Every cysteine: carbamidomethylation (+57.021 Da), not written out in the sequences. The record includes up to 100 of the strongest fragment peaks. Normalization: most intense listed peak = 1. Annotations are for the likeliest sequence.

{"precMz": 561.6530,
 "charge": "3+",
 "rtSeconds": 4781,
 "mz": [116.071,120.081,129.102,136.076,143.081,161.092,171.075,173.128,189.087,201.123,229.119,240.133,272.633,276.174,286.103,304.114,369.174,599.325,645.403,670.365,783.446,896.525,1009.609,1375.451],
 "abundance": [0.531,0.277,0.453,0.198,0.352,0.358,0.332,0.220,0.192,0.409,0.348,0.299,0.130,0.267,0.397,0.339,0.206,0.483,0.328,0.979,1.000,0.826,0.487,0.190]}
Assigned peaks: 599.33 [y5+] | 670.37 [y6+] | 783.45 [y7+] | 896.53 [y8+] | 1009.61 [y9+] | 189.09 [b2+] | 304.11 [b3+] | 171.08 [b2-H2O+] | 286.10 [b3-H2O+] | 161.09 [a2+] | 173.13 [int. SL-CO] | 201.12 [int. SL] | 229.12 [int. DL]
Best match: STDLASVLLLASLHSR
Certainty: 90%
Mods: none
Theoretical neutral mass: 1681.9363 Da
Bond coverage: 7 of 15
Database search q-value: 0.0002
Species: Aspergillus brasiliensis
Order not shown by the fragments: S1-T2, L4-V7, S12-R16

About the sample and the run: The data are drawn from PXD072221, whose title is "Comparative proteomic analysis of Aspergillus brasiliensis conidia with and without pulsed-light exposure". The sample is from Aspergillus brasiliensis CBS 101740. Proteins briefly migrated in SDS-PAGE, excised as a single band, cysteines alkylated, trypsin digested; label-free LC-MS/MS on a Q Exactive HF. Sample details: strain: CBS 101740; material: conidia; treatment: pulsed light; dose: 1.24 J/cm2. Proteolysis: trypsin. Instrument = Q Exactive HF.